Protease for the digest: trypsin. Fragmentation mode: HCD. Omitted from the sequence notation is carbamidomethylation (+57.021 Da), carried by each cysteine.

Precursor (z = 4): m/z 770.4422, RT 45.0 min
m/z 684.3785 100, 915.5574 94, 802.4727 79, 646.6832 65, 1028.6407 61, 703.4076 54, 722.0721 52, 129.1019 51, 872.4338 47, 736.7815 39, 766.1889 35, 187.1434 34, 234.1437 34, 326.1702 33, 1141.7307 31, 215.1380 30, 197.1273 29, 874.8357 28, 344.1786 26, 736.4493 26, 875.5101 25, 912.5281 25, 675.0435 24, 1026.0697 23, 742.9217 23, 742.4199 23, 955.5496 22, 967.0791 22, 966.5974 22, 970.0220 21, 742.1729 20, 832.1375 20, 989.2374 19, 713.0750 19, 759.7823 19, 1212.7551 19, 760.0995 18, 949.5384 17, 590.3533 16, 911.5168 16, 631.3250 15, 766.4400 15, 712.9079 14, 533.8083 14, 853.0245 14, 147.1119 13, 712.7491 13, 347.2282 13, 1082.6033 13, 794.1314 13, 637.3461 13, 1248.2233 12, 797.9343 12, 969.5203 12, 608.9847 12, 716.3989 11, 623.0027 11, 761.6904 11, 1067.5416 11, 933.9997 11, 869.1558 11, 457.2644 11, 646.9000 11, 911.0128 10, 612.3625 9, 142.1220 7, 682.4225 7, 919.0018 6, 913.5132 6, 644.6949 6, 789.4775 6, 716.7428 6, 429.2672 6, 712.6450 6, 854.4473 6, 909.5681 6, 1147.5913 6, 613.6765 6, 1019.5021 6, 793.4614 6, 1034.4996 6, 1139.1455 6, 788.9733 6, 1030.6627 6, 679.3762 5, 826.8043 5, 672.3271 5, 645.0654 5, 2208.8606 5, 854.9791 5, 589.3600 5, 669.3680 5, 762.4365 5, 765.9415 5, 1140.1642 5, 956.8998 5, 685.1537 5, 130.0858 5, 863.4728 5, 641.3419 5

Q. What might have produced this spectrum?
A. ITEIKDGDFKNLKNLHALILVNNKISK, confident, 99%

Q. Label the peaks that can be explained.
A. 129.10 -> y1-18, 130.09 -> y1-17, 147.11 -> y1, 187.14 -> a2, 197.13 -> y5^3+, 215.14 -> b2, 234.14 -> y2, 326.17 -> b3-18, 344.18 -> b3, 347.23 -> y3, 429.27 -> a4, 457.26 -> b4, 589.36 -> y5, 623.00 -> b16^3+, 631.33 -> b11^2+, 646.68 -> b17^3+, 684.38 -> b18^3+, 703.41 -> y6, 722.07 -> b19^3+, 736.45 -> y19^3+, 736.78 -> y19^3+ iso1, 742.17 -> y26^4+, 742.42 -> y26^4+ iso1, 765.94 -> prec-18^4+, 766.19 -> prec-17^4+, 766.44 -> prec-17^4+ iso1, 788.97 -> y14^2+, 789.48 -> y14^2+ iso1, 802.47 -> y7, 832.14 -> y22^3+, 853.02 -> y15^2+, 872.43 -> b8, 874.84 -> y23^3+, 909.57 -> y16^2+, 911.52 -> b24^3+, 912.53 -> y24^3+, 915.56 -> y8, 934.00 -> b16^2+, 955.55 -> y25^3+, 966.60 -> y17^2+, 969.52 -> b17^2+, 970.02 -> b17^2+ iso1, 989.24 -> y26^3+, 1019.50 -> b9, 1026.07 -> b18^2+, 1028.64 -> y9, 1082.60 -> b19^2+, 1139.15 -> b20^2+, 1141.73 -> y10, 1147.59 -> b10, 1212.76 -> y11